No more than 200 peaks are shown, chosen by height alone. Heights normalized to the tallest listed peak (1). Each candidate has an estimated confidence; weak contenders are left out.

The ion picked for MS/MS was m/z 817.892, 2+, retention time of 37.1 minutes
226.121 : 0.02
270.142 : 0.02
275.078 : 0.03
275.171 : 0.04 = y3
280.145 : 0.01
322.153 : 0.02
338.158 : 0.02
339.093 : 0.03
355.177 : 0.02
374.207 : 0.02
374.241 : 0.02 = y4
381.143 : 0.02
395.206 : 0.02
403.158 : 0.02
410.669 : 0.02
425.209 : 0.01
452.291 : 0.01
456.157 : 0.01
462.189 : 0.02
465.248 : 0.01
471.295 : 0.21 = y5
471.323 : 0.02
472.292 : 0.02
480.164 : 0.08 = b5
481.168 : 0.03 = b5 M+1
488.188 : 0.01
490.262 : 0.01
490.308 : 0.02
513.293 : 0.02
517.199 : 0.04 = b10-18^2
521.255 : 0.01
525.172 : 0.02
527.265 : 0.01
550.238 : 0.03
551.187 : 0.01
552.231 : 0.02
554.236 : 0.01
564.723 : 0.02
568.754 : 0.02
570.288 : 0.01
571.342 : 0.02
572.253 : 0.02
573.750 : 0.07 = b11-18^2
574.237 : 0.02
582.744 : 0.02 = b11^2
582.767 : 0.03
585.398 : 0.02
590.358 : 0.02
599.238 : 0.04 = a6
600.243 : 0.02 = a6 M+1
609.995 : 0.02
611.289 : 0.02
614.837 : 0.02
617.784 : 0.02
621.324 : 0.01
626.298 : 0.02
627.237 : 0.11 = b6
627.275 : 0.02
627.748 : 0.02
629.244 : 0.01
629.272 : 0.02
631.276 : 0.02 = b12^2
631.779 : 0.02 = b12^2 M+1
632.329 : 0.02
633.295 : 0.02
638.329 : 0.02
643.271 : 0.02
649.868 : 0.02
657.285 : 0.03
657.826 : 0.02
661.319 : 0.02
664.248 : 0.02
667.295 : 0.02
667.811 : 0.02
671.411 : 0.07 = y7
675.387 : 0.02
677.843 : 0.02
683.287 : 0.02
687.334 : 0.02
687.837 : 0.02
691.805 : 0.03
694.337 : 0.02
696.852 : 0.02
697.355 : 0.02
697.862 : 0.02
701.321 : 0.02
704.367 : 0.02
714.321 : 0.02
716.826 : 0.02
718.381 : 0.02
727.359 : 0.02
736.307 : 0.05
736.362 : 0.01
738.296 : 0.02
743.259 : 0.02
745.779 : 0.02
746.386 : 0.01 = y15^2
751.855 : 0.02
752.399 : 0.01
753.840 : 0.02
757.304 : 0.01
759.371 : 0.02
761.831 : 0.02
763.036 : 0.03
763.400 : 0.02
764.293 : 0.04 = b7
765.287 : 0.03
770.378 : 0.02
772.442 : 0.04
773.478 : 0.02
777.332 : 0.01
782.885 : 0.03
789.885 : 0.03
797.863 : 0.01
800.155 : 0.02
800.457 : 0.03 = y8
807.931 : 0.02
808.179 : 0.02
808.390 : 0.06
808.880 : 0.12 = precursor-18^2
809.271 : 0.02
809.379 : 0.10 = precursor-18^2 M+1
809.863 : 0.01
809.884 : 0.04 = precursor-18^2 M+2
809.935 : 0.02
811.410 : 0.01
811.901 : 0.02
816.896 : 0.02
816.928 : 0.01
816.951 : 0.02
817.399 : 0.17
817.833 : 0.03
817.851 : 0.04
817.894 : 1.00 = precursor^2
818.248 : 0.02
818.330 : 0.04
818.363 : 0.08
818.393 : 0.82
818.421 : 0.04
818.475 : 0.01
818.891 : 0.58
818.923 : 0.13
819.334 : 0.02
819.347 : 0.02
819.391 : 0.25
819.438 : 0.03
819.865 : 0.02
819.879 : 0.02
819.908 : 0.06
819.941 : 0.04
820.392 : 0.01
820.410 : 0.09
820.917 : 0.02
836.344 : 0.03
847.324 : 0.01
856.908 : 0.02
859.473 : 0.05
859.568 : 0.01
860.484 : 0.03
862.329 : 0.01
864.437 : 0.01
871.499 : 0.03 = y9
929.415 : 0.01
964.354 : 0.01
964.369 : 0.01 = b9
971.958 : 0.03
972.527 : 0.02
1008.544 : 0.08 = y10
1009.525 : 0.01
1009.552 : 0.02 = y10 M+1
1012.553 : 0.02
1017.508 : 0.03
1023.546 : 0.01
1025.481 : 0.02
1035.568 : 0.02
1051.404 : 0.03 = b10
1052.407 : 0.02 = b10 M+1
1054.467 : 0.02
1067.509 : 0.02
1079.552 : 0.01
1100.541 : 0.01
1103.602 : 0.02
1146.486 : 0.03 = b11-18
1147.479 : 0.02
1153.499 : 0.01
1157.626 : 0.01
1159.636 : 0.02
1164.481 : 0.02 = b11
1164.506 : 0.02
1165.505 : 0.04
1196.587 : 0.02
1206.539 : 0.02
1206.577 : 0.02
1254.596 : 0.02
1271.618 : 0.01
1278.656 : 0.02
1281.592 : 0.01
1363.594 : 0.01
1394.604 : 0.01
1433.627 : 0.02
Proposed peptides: {"C[+39.9949]GHAAFHAESIPVAGK": "medium"}

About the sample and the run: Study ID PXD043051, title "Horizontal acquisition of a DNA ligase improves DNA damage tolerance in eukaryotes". The sample is from Adineta vaga. The enzyme used for digestion was trypsin. The mass spectrometer was timsTOF Pro.